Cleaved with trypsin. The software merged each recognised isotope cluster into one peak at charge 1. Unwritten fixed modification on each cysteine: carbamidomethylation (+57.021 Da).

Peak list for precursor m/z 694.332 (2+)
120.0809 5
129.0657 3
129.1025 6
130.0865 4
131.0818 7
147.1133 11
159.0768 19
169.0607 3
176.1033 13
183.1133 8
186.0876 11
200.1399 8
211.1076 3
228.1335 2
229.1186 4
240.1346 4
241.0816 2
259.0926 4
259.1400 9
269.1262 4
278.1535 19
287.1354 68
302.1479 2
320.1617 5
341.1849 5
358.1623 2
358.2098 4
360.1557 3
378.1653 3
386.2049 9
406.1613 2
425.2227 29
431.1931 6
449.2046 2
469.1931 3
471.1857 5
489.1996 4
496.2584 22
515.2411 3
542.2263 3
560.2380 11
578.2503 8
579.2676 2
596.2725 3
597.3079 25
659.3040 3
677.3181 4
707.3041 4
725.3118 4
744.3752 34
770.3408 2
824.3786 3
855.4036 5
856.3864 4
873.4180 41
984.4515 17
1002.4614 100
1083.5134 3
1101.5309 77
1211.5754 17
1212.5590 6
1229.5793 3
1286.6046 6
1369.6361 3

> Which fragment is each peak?
- 147.1133: y1
- 278.1535: y2
- 425.2227: y3
- 496.2584: y4
- 597.3079: y5
- 744.3752: y6
- 873.4180: y7
- 1002.4614: y8
- 1101.5309: y9
- 1229.5793: y10
- 1286.6046: y11
- 159.0768: b2
- 287.1354: b3
- 386.2049: b4
- 515.2411: b5
- 129.1025: y1-H2O
- 130.0865: y1-NH3
- 855.4036: y7-H2O
- 856.3864: y7-NH3
- 984.4515: y8-H2O
- 1083.5134: y9-H2O
- 1211.5754: y10-H2O
- 1212.5590: y10-NH3
- 269.1262: b3-H2O
- 131.0818: a2
- 259.1400: a3
- 358.2098: a4
- 186.0876: internal GQ
- 200.1399: internal QV-CO
- 211.1076: internal VE-H2O
- 228.1335: internal QV
- 229.1186: internal VE
- 241.0816: internal EE-H2O
- 259.0926: internal EE
- 302.1479: internal FTA-H2O
- 320.1617: internal FTA
- 358.1623: internal VEE
- 360.1557: internal EFT-H2O
- 378.1653: internal EFT
- 406.1613: internal EEF
- 449.2046: internal EFTA
- 120.0809: imm(F)

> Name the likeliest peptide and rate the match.
- TGQVEEFTAFMK | 0.99

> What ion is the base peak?
m/z 1002.4614, ion y8, the last 8 residues (EEFTAFMK), charge 1+.

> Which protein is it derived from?
Uncharacterized protein LOC113492469 (LOC113492469, A0A7E5VBQ7, Trichoplusia ni), residues 87 to 98.